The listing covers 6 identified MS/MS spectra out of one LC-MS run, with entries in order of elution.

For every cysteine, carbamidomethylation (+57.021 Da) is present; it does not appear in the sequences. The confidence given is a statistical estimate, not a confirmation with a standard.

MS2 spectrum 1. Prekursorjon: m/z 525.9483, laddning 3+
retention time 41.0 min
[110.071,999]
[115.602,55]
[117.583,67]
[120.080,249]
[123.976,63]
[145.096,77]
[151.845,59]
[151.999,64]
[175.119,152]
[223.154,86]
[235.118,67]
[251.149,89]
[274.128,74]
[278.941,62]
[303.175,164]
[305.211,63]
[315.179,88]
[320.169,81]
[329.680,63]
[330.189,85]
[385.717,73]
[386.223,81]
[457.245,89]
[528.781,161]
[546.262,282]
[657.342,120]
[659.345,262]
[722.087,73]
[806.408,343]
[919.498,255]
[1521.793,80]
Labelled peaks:
- 175.119: y1
- 303.175: y2
- 546.262: y4
- 659.345: y5
- 806.408: y6
- 919.498: y7
- 528.781: y8²⁺
- 657.342: b6
- 385.717: b7²⁺
- 320.169: b6-H2O²⁺
- 145.096: a2
- 223.154: internal-LH-CO
- 235.118: internal-HP
- 251.149: internal-LH
- 110.071: imm H
- 120.080: imm F
Shortlist:
#1 ATHPLHLFINEQR (prob. 0.99)

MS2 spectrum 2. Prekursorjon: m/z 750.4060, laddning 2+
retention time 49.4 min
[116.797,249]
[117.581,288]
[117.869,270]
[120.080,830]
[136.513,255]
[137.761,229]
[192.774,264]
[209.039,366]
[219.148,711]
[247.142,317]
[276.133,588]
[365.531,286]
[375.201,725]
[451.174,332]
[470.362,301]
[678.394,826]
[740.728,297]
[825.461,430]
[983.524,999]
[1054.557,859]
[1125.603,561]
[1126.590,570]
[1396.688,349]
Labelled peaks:
- 678.394: y6
- 825.461: y7
- 983.524: y9
- 1054.557: y10
- 1125.603: y11
- 247.142: b2
- 375.201: b3
- 219.148: a2
- 276.133: internal-FQ
- 120.080: imm F
Shortlist:
#1 VFQAAGTFPVHVAR (prob. 0.90)

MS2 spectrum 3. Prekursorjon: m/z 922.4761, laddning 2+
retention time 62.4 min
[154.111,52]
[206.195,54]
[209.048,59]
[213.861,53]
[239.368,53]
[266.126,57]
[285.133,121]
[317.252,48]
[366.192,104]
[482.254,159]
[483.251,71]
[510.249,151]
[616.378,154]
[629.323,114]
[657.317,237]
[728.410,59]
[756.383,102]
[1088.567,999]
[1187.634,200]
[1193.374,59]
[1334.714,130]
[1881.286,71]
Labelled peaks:
- 616.378: y6
- 1088.567: y10
- 1187.634: y11
- 1334.714: y12
- 510.249: b4
- 657.317: b5
- 756.383: b6
- 482.254: a4
- 629.323: a5
- 266.126: internal-QH
- 285.133: internal-HF
Shortlist:
#1 MLQHFVPPYDATVVAR (prob. 0.90)

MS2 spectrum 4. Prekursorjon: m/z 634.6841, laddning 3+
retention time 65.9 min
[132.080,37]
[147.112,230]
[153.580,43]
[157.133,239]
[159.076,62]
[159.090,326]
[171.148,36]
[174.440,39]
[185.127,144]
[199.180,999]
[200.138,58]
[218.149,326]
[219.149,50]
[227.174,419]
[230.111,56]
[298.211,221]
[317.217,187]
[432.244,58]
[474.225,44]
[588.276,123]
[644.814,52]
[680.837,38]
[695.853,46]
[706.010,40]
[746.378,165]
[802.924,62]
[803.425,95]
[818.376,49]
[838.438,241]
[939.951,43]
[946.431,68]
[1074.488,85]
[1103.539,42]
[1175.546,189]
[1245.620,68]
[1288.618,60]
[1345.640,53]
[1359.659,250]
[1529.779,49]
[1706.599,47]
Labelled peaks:
- 147.112: y1
- 218.149: y2
- 317.217: y3
- 432.244: y4
- 695.853: y13²⁺
- 746.378: y14²⁺
- 802.924: y15²⁺
- 838.438: y16²⁺
- 227.174: b2
- 298.211: b3
- 200.138: y2-H2O
- 1245.620: y11-NH3
- 199.180: a2
- 157.133: internal-IA-CO
- 159.076: internal-TG
- 185.127: internal-IA
- 230.111: internal-TGA
- 803.425: y15²⁺+i
Shortlist:
#1 IIAITGAQGDRNFLDVAK (prob. 0.90)

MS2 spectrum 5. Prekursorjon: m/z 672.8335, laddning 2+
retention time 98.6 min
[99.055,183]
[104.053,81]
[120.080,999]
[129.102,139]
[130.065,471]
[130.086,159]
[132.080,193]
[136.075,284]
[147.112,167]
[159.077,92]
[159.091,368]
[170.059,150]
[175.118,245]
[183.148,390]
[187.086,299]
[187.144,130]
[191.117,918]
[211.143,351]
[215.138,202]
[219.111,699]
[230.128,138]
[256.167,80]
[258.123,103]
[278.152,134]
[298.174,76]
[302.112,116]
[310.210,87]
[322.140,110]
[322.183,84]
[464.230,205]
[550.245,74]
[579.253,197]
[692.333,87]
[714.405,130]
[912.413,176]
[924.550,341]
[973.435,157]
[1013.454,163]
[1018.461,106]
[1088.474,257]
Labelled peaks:
- 147.112: y1
- 278.152: y2
- 464.230: y3
- 579.253: y4
- 692.333: y5
- 912.413: y7
- 1013.454: y8
- 219.111: b2
- 129.102: y1-H2O
- 130.086: y1-NH3
- 191.117: a2
- 159.077: internal-TG
- 187.144: internal-LT-CO
- 215.138: internal-LT
- 302.112: internal-DW
- 322.140: internal-TGY
- 104.053: imm M
- 120.080: imm F
- 136.075: imm Y
- 159.091: imm W
Shortlist:
#1 AFLTGYLDWMK (prob. 0.99)

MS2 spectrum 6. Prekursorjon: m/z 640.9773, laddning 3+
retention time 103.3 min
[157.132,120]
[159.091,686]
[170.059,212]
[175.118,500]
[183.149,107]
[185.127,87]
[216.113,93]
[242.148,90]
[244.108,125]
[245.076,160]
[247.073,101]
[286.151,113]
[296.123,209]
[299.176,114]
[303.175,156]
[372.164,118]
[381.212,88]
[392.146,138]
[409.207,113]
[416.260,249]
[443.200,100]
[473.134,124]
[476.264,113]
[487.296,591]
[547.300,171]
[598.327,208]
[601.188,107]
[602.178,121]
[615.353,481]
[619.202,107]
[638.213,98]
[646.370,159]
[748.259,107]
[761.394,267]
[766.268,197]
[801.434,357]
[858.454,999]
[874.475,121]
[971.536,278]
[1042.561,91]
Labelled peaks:
- 175.118: y1
- 303.175: y2
- 416.260: y3
- 487.296: y4
- 615.353: y5
- 801.434: y6
- 858.454: y7
- 971.536: y8
- 619.202: b5
- 766.268: b6
- 286.151: y2-NH3
- 598.327: y5-NH3
- 473.134: b4-NH3
- 601.188: b5-H2O
- 602.178: b5-NH3
- 748.259: b6-H2O
- 157.132: internal-LA-CO
- 185.127: internal-LA
- 216.113: internal-GW-CO
- 242.148: internal-IQ
- 244.108: internal-GW
- 245.076: internal-DE
- 247.073: internal-DM
- 372.164: internal-GWQ
- 392.146: internal-DEF
- 443.200: internal-GWQA
- 159.091: imm W
Shortlist:
#1 QDMDEFLALGWQAIQR (prob. 0.99)

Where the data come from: organism=Nitrospira moscoviensis. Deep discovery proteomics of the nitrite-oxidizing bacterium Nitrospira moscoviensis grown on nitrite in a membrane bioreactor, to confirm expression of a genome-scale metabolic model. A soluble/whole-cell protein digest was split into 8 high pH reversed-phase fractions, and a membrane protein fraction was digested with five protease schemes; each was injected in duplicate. Sample conditions: run type: fraction series; strain: M-1; genome: NZ_CP011801.1; material: cells; medium: NOB mineral salts medium with nitrite; setting: membrane bioreactor, steady state; extract: soluble protein fraction, high pH reversed-phase fractionated; fraction: high pH fraction 7. The peptides result from digestion with trypsin. Data acquired on Q Exactive.